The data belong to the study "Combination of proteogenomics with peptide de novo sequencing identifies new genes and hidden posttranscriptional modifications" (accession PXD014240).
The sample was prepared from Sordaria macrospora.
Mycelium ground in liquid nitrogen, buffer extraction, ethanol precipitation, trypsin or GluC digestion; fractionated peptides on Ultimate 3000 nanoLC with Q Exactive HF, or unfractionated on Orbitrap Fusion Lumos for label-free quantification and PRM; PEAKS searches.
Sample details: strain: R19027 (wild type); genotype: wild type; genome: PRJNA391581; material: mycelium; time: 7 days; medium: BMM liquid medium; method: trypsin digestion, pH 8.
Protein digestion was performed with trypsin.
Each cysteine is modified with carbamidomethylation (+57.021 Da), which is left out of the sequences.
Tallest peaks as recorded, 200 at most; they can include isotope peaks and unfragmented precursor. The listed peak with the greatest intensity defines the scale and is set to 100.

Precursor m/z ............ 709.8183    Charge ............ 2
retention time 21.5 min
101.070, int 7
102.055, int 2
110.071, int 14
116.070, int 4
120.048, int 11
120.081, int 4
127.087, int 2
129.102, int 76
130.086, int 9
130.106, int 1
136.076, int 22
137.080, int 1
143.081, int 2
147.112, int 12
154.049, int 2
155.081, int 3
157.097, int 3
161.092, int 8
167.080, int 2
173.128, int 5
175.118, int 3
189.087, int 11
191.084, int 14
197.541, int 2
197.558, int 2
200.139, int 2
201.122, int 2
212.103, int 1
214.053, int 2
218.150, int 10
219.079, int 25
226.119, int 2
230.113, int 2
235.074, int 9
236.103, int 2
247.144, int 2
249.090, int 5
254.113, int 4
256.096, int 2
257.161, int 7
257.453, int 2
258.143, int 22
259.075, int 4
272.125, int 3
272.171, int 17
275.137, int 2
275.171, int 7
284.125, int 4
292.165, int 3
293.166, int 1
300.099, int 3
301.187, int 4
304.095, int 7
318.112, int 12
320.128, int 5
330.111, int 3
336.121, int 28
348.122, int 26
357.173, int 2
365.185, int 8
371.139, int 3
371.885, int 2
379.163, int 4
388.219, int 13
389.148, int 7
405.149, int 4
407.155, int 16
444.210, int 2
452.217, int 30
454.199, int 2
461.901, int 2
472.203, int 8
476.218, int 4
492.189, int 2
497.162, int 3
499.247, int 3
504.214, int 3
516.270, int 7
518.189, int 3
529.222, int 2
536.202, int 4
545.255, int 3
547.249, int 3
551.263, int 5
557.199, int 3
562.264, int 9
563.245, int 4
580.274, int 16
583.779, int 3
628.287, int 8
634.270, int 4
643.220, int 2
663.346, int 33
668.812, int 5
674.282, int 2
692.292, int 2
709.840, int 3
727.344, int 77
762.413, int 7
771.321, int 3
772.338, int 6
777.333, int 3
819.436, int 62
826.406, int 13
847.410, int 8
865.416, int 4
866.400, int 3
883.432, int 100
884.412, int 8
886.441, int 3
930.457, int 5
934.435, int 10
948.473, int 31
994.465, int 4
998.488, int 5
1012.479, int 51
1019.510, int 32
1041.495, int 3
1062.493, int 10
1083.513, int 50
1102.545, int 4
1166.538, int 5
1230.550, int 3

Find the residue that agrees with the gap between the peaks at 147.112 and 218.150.
The gap is 71.038, which matches alanine (A), residue mass 71.037.

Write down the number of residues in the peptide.
Its length is 13 residues.

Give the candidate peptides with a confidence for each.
{"STM[+15.9949]AEGVFQSM[+15.9949]AK": "99%"}

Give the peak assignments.
ion	m/z
y1 +K	147.112
y2 +A	218.150
y3 +M[+15.9949]	365.185
y4 +S	452.217
y5 +Q	580.274
y6 +F	727.344
y7 +V	826.406
y8 +G	883.432
y9 +E	1012.479
y10 +A	1083.513
y11 +M[+15.9949]	1230.550
b2 +ST	189.087
b3 +M[+15.9949]	336.121
b4 +A	407.155
b5 +E	536.202
b7 +GV	692.292
y1-H2O	129.102
y1-NH3	130.086
y2-H2O	200.139
y2-NH3	201.122
y3-CH4SO	301.187
y4-CH4SO	388.219
y5-H2O	562.264
y5-NH3	563.245
y6-CH4SO	663.346
y7-CH4SO	762.413
y8-CH4SO	819.436
y8-H2O	865.416
y8-NH3	866.400
y9-CH4SO	948.473
y9-H2O	994.465
y10-CH4SO	1019.510
b3-CH4SO	272.125
b3-H2O	318.112
b4-H2O	389.148
b5-CH4SO	472.203
b5-H2O	518.189
b6-CH4SO	529.222
b7-H2O	674.282
a2	161.092
a4	379.163
internal GV	157.097
internal M[+15.9949]A-CO	191.084
internal M[+15.9949]A	219.079
internal SM[+15.9949]	235.074
internal VF	247.144
internal TM[+15.9949]	249.090
internal TM[+15.9949]A	320.128
internal M[+15.9949]AE-H2O	330.111
internal M[+15.9949]AE	348.122
Q immonium	101.070
E immonium	102.055
F immonium	120.081
y1-H2O 13C	130.106

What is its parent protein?
Phosphotyrosine protein phosphatase I domain-containing protein (SMACR_05503, A0A8S8ZXL0), residues 18 to 30.